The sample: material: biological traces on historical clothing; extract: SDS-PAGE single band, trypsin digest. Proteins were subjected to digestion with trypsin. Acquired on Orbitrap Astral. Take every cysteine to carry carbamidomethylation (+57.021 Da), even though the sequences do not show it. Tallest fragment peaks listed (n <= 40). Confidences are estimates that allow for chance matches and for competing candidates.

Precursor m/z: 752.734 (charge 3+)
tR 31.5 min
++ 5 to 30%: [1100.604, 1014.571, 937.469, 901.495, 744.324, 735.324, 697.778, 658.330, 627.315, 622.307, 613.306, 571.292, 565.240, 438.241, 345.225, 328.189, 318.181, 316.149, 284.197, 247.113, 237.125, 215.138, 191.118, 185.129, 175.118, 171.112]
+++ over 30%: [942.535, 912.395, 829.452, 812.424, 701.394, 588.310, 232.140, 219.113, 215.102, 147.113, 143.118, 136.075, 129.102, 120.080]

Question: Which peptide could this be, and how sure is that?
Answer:
1. VDVNTLEKDAASALQLNEIGR - secure

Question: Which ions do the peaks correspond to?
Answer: 701.394 is y6, 829.452 is y7, 588.310 is y5, 942.535 is y8, 143.118 is IG-CO internal, 215.102 is b2, 232.140 is y2, 812.424 is y7-NH3, 175.118 is y1, 345.225 is y3, 622.307 is b12^2, 171.112 is IG internal, 215.138 is TL internal, 1100.604 is y10, 613.306 is b12-H2O^2, 185.129 is AL internal

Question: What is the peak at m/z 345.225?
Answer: Assignment for m/z 345.225: y3, i.e. the last 3 residues (IGR), charge 1+.

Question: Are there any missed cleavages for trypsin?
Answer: The enzyme failed to cut after K8, giving a count of 1.

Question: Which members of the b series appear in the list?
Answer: b2 and b12.